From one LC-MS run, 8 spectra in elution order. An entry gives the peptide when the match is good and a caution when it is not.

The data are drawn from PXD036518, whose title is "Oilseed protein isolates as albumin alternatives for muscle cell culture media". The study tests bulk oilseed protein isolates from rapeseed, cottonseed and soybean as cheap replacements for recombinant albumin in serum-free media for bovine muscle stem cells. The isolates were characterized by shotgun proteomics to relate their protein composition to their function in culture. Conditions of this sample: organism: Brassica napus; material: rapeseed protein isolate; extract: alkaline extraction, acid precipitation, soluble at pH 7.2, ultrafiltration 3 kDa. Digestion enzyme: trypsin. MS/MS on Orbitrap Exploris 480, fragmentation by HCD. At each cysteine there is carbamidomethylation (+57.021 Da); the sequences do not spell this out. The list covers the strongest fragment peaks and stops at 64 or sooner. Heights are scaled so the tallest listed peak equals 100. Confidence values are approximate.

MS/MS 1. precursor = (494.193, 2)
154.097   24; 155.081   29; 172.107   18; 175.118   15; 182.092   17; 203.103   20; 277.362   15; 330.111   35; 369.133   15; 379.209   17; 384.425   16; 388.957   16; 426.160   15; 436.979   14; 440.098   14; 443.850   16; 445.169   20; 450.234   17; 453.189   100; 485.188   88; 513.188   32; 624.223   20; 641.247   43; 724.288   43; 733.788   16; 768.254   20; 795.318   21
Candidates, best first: none found

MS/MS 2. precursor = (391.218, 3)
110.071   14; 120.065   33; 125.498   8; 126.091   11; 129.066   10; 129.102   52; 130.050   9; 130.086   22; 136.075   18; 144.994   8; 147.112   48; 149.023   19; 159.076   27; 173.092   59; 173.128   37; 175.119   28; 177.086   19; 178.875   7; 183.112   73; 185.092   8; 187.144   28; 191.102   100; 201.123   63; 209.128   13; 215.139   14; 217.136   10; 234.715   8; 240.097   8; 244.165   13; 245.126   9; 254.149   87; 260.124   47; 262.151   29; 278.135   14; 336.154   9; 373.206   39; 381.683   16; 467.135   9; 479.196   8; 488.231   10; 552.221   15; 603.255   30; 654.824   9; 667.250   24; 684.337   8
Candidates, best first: no confident match

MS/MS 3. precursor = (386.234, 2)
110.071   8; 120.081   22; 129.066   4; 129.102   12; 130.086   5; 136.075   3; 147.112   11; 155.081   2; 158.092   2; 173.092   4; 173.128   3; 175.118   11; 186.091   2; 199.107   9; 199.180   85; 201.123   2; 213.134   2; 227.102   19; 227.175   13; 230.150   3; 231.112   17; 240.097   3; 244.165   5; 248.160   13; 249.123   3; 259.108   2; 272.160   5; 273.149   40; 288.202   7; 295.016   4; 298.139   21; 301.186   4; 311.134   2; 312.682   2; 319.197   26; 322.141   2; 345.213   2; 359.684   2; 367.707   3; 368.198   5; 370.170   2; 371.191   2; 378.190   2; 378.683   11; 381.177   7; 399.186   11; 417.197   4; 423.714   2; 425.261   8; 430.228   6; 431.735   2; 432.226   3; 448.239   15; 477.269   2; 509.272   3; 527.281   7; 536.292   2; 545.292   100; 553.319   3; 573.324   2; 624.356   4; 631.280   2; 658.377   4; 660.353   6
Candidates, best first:
1. LLPEATK (fairly confident)
Matched peaks: 129.102 = y1-H2O | 130.086 = y1-NH3 | 147.112 = y1 | 155.081 = internal AT-H2O | 173.092 = internal AT | 199.107 = internal PE-CO | 199.180 = a2 | 227.102 = internal PE | 227.175 = b2 | 230.150 = y2-H2O | 248.160 = y2 | 273.149 = y5^2 | 298.139 = internal PEA | 301.186 = y3-H2O | 319.197 = y3 | 399.186 = internal PEAT | 430.228 = y4-H2O | 448.239 = y4 | 527.281 = y5-H2O | 545.292 = y5 | 658.377 = y6

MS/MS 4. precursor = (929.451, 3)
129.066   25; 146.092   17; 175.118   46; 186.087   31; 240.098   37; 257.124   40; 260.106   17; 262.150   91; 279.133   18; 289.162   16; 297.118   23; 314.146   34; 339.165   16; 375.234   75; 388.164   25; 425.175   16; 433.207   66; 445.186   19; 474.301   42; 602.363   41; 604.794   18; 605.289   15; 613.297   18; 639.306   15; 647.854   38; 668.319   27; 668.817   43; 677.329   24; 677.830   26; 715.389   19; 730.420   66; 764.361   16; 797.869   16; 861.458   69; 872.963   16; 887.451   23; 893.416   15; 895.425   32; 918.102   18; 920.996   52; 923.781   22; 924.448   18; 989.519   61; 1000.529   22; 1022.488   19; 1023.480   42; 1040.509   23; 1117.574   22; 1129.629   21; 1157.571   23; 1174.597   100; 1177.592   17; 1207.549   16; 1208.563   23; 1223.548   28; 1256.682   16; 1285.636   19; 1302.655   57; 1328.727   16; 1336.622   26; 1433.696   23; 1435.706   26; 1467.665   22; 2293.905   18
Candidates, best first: no peptide assigned

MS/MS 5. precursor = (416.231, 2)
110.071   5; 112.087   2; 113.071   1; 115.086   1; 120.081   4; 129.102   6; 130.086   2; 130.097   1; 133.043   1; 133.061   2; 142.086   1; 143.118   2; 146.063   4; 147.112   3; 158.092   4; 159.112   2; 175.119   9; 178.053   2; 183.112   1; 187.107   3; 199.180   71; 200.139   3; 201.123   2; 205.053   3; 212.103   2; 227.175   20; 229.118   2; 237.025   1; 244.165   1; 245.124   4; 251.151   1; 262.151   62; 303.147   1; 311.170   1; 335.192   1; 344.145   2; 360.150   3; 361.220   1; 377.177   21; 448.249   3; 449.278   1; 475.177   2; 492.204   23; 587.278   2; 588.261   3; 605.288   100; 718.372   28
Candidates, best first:
1. LLLDDSR (fairly confident)
Matched peaks: 112.087 = immonium R-NH3 | 158.092 = y1-NH3 | 175.119 = y1 | 199.180 = a2 | 201.123 = internal LD-CO | 227.175 = b2 | 229.118 = internal LD | 245.124 = y2-NH3 | 262.151 = y2 | 303.147 = y5^2 | 344.145 = internal LDD | 360.150 = y3-NH3 | 377.177 = y3 | 475.177 = y4-NH3 | 492.204 = y4 | 587.278 = y5-H2O | 588.261 = y5-NH3 | 605.288 = y5 | 718.372 = y6

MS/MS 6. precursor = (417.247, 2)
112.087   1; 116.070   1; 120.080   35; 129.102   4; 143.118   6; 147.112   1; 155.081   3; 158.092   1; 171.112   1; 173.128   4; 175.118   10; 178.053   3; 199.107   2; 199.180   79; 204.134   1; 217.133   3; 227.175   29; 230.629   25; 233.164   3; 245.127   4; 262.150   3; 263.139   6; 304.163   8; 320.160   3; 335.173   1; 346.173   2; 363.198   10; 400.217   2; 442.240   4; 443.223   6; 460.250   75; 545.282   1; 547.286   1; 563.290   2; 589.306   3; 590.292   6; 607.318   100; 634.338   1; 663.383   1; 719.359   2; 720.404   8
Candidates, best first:
1. LIFPTSR (confident)
Matched peaks: 112.087 = immonium R-NH3 | 120.080 = immonium F | 158.092 = y1-NH3 | 171.112 = internal PT-CO | 175.118 = y1 | 199.107 = internal PT | 199.180 = a2 | 227.175 = b2 | 230.629 = y4^2 | 245.127 = y2-NH3 | 262.150 = y2 | 304.163 = y5^2 | 346.173 = y3-NH3 | 363.198 = y3 | 442.240 = y4-H2O | 443.223 = y4-NH3 | 460.250 = y4 | 589.306 = y5-H2O | 590.292 = y5-NH3 | 607.318 = y5 | 720.404 = y6

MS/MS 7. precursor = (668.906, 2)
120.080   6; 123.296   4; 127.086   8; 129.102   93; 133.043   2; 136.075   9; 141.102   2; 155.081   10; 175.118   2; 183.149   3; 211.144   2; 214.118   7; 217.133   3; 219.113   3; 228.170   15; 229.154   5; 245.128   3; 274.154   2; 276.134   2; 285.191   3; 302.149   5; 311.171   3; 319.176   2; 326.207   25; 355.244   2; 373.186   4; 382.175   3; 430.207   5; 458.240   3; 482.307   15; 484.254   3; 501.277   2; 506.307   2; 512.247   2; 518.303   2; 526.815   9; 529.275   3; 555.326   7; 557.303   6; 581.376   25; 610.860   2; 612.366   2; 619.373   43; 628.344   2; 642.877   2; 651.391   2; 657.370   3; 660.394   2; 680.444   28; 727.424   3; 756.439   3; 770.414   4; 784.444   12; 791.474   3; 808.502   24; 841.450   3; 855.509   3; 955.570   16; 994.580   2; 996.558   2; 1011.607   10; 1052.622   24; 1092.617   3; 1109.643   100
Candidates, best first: no confident match

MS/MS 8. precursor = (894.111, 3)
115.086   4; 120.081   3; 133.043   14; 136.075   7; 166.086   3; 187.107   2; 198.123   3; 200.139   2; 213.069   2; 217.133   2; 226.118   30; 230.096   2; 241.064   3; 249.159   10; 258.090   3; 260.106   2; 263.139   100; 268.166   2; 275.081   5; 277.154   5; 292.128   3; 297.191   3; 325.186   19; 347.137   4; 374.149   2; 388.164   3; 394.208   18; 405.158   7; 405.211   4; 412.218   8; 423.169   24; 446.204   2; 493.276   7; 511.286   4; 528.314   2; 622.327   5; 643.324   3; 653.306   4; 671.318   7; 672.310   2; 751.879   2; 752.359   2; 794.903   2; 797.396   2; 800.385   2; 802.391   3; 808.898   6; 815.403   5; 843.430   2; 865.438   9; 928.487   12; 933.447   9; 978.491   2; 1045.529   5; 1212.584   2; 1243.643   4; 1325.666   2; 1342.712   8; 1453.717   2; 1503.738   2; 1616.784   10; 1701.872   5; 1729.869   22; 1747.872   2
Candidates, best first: no peptide assigned